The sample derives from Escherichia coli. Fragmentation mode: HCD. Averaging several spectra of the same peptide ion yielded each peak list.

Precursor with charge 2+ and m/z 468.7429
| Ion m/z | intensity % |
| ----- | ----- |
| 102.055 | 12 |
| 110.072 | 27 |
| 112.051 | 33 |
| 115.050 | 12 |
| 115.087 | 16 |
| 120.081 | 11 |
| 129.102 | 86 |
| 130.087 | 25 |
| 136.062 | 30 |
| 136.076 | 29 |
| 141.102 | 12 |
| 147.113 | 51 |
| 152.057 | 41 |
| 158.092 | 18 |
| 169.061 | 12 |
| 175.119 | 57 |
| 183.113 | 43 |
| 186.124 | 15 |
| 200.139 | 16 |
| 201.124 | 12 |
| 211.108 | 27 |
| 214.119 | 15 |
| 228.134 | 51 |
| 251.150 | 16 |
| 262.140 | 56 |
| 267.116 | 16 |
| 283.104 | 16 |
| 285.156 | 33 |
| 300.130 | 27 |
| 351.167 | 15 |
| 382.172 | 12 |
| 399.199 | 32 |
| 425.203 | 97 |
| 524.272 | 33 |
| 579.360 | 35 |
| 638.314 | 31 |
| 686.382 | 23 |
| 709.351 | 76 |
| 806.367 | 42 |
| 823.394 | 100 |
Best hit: INANVYDK
Estimated confidence: near certain
Chemical formula: C41H65N11O14
Calculated monoisotopic mass: 935.4712 Da
Marked peaks:
- y_1-H2O, 129.102
- y_1-NH3, 130.087
- immonium Y, 136.076
- y_1, 147.113
- internal NV-CO, 186.124
- a_2, 200.139
- b_2-NH3, 211.108
- internal NV, 214.119
- b_2, 228.134
- y_2, 262.140
- internal ANV, 285.156
- internal NAN, 300.130
- internal NANV, 399.199
- y_3, 425.203
- y_4, 524.272
- y_5, 638.314
- y_6, 709.351
- y_7-NH3, 806.367
- y_7, 823.394